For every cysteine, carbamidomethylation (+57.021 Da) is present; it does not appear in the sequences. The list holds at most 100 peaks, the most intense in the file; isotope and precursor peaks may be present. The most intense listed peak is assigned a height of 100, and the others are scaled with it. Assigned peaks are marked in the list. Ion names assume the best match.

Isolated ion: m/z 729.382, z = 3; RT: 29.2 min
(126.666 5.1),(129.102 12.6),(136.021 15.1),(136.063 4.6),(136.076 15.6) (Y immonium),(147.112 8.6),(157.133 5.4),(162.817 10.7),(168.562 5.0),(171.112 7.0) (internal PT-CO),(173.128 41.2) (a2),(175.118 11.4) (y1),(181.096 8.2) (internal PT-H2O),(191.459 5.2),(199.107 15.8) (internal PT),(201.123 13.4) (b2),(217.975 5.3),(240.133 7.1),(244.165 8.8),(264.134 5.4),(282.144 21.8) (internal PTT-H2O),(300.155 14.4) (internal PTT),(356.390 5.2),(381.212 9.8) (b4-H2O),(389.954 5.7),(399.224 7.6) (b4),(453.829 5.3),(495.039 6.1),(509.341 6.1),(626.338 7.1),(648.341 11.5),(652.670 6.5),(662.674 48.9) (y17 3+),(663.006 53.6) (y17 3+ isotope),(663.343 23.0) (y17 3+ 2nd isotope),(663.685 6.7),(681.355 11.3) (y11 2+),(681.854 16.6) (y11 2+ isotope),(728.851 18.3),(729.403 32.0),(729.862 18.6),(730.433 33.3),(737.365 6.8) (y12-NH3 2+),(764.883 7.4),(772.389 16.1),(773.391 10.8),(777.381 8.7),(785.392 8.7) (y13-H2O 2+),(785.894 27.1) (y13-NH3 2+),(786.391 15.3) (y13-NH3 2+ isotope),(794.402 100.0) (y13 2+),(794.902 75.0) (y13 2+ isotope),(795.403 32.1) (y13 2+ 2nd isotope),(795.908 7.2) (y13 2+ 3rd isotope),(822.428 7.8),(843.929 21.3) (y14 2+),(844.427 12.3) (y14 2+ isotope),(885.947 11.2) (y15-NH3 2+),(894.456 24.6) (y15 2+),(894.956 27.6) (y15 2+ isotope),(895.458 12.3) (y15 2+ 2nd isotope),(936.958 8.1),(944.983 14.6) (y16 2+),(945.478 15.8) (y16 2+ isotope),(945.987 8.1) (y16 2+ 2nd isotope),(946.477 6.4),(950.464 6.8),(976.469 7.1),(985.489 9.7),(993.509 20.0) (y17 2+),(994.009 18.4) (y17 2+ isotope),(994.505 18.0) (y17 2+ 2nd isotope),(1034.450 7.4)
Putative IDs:
* SLPTTVPESPNYRNTRTPR (prob. 0.90)
PTMs: none | Monoisotopic mass: 2185.1240 Da | Share of listed intensity explained: 69% | Backbone bonds with an ion: 7 of 18 | Residues the ladder does not order: S1-L2, P7-E8, S9-P18

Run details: The origin of the sample is Homo sapiens. The sample: treatment: untreated. enzyme=trypsin. Note that the data were acquired on Orbitrap Exploris 240 with HCD fragmentation.